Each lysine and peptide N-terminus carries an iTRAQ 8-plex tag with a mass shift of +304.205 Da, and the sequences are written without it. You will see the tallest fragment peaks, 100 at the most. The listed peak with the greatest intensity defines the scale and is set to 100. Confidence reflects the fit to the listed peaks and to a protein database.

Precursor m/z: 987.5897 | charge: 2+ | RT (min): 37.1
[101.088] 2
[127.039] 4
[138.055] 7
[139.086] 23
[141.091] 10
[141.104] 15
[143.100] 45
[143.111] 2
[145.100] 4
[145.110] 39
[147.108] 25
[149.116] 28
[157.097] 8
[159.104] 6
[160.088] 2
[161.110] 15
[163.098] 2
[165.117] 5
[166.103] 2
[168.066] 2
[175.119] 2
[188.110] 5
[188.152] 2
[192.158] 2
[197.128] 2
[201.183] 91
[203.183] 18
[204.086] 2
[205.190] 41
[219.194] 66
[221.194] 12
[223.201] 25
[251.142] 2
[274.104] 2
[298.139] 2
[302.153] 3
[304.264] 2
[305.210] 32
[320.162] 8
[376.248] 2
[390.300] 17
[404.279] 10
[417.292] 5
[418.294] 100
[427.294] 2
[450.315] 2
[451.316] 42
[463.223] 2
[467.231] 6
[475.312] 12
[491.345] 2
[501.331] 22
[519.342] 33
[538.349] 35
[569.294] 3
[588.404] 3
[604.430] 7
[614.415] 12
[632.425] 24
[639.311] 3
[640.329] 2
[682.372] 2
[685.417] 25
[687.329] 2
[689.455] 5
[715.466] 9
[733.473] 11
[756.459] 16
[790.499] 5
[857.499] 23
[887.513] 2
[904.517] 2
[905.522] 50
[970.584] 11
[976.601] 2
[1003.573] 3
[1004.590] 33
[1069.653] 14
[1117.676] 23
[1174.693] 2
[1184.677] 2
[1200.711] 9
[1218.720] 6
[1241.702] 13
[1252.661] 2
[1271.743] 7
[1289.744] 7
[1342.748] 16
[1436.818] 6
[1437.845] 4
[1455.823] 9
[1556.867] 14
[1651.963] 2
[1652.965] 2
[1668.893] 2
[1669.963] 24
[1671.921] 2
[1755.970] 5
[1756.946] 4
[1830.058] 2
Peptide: LTLTGDVITAFSK - 99%
Modified residues: only the fixed ones
Chemical formula: C76[13C]14H152N20[15N]2O26
Theoretical neutral mass: 1973.1659 Da
Share of listed intensity explained: 50%
Cleavages seen: 12 of 12
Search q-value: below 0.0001
Measured neutral mass: 1973.165 Da
Order not shown by the fragments: none
Labelled peaks:
* 418.29 = b1
* 905.52 = b6
* 451.32 = y1
* 538.35 = y2
* 519.34 = b2
* 1004.59 = b7
* 305.21 = intact tag
* 685.42 = y3
* 632.43 = b3
* 1117.68 = b8
* 857.50 = y5
* 501.33 = b2-H2O
* 390.30 = a1
* 756.46 = y4
* 1342.75 = y10
* 1556.87 = y12
* 1069.65 = y7
* 1241.70 = y9
* 614.42 = b3-H2O
* 733.47 = b4
* 970.58 = y6
* 715.47 = b4-H2O
* 1200.71 = b9-H2O
* 1455.82 = y11
* 320.16 = int(TAF)
* 604.43 = a3
* 1289.74 = b10
* 1271.74 = b10-H2O
* 1218.72 = b9
* 1436.82 = b11
* 790.50 = b5
* 491.35 = a2
* 274.10 = int(TGD)
* 1184.68 = y8
* 976.60 = a7
* 887.51 = b6-H2O

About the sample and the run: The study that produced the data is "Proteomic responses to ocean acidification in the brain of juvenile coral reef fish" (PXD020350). This one is from Acanthochromis polyacanthus. Conditions of this sample: material: whole brain; time: juvenile, 5 weeks old; extract: protein, tryptic peptides, SCX fractionated; mixed channels: control and elevated CO2 (short-term, long-term, inter-generational) for sensitive and tolerant parental phenotypes. Proteins were subjected to digestion with trypsin. The mass spectrometer used for acquisition was Q Exactive HF.